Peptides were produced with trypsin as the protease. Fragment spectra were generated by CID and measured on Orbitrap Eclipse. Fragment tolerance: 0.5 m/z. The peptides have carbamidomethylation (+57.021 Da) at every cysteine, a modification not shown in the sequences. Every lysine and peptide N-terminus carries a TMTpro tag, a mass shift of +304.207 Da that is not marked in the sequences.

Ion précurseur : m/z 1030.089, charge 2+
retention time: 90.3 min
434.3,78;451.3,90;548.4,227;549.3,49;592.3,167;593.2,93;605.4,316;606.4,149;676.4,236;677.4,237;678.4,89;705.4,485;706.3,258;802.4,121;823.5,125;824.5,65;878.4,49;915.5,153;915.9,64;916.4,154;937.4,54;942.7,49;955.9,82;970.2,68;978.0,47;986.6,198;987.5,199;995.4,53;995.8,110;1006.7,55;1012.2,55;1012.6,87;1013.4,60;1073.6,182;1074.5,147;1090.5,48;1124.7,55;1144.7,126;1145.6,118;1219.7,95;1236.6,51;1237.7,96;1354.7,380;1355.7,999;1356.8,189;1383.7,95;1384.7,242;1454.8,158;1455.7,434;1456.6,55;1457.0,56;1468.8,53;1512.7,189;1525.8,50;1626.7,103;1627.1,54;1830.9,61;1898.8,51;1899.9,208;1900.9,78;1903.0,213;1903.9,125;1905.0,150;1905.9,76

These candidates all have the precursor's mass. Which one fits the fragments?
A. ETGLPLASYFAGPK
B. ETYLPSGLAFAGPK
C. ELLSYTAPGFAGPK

A

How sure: 99%
Fragment annotation:
ion	m/z
a10	1355.7
b4	705.4
y10	1354.7
y3	605.4
b4 isotope	706.3
a4	677.4
y4	676.4
y2	548.4
y6 or b7	986.6
y7 or b8	1073.6
b3	592.3
b11	1454.8
b6	915.5
y3 isotope	606.4
y8	1144.7
y5	823.5
b5	802.4
b10	1383.7
y1	451.3
y5 isotope	824.5
b9	1236.6
y2 isotope	549.3